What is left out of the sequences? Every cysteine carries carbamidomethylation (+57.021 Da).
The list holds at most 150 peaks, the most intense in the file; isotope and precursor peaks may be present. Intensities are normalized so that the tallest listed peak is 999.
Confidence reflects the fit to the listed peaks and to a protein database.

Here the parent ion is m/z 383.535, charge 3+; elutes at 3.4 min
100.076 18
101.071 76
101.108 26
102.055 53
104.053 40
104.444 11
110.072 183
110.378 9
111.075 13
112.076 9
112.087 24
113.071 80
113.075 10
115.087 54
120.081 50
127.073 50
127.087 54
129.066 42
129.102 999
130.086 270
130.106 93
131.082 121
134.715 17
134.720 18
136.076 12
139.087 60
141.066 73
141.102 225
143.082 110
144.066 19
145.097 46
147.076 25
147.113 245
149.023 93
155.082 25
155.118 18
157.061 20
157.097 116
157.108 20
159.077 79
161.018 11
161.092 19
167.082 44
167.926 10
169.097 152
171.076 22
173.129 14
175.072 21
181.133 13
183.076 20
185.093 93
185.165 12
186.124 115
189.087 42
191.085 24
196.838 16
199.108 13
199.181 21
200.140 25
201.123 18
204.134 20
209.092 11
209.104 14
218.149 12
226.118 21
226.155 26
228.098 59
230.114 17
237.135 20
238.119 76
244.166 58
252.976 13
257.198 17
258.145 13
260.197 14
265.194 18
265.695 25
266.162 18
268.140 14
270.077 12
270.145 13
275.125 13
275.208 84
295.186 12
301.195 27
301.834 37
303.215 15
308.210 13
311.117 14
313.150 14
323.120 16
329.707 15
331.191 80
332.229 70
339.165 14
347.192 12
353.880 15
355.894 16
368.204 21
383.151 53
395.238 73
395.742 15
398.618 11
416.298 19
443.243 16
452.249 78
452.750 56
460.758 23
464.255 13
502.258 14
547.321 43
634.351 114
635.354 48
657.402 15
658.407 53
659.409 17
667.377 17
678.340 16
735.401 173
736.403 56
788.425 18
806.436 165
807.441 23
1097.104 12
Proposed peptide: ASSPATSSQGKK, high
Modified residues: none; Chemical formula: C46H81N15O19; Theoretical neutral mass: 1147.5833 Da; Residues whose order the peaks leave open: A1-S2, S8-Q9
Peak annotations:
101.071	imm(Q)
101.108	imm(K)
129.102	y1-H2O
130.086	y1-NH3
130.106	y1-H2O iso1
131.082	a2
141.066	b2-H2O
147.113	y1
159.077	b2
228.098	b3-H2O
257.198	y2-H2O
270.145	internal PAT
275.208	y2
301.834	y9+++
332.229	y3
368.204	y7++
443.243	y9-H2O++
452.249	y9++
452.750	y9++ iso1
547.321	y5
634.351	y6
635.354	y6 iso1
735.401	y7
736.403	y7 iso1
788.425	y8-H2O
806.436	y8
807.441	y8 iso1

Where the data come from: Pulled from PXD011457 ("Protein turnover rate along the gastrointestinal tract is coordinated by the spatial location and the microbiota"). This one is from Mus musculus. Epithelial cells were lysed in boiling SDS buffer, digested with LysC by FASP and fractionated by SAX into pH fractions. Mucus samples were prepared by FASP with guanidinium chloride. Analysis was by nanoLC-MS/MS on a Q Exactive. The sample: fraction: SAX fraction pH 11. The fragmentation method was HCD.